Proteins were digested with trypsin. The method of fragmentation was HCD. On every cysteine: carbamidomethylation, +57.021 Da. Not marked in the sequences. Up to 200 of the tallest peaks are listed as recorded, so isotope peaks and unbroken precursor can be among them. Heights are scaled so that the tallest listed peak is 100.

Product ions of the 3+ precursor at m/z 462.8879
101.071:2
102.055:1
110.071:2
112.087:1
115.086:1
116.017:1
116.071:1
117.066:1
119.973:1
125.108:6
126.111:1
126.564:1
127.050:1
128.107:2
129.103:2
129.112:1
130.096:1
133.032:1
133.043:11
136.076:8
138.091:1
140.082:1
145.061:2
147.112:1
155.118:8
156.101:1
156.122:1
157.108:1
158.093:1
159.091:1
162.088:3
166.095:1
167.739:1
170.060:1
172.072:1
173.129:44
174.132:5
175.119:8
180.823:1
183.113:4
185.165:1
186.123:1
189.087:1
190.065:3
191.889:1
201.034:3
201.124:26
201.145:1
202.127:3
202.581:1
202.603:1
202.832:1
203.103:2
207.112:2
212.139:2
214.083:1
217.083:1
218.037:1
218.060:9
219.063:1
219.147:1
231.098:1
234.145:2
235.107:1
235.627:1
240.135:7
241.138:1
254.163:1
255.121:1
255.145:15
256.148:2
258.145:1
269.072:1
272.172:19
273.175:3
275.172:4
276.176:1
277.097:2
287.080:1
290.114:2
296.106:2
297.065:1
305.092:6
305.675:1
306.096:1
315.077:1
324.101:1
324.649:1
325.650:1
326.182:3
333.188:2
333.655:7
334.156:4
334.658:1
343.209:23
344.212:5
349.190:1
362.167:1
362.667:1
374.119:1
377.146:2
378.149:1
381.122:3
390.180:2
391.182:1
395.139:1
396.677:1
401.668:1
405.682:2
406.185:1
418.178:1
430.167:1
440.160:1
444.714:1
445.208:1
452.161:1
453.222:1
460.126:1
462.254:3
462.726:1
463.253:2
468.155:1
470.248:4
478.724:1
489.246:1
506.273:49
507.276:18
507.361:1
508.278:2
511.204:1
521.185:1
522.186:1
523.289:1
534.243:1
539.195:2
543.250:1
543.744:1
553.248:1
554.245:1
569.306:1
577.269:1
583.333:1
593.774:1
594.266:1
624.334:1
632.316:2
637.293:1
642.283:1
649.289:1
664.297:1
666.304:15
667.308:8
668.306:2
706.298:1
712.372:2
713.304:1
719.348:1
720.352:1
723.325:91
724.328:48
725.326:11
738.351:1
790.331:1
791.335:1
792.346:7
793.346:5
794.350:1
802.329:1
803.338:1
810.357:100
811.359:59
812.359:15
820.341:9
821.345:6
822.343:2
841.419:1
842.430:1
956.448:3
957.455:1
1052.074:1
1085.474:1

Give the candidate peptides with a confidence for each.
LSTEDEEIHSAR (prob. 0.99)

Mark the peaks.
175.119 (y1) | 333.188 (y3) | 470.248 (y4) | 235.627 (y4++) | 583.333 (y5) | 712.372 (y6) | 841.419 (y7) | 956.448 (y8) | 478.724 (y8++) | 1085.474 (y9) | 543.250 (y9++) | 593.774 (y10++) | 637.293 (y11++) | 201.124 (b2) | 157.108 (y1-H2O) | 158.093 (y1-NH3) | 453.222 (y4-NH3) | 534.243 (y9-H2O++) | 183.113 (b2-H2O) | 173.129 (a2) | 102.055 (Imm-E) | 110.071 (Imm-H) | 112.087 (Imm-R-NH3) | 129.112 (Imm-R) | 174.132 (a2 isotope) | 202.127 (b2 isotope) | 842.430 (y7 isotope) | 957.455 (y8 isotope)

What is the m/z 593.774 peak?
Peak at m/z 593.774, assigned y10++: the last 10 residues (TEDEEIHSAR), charge 2+.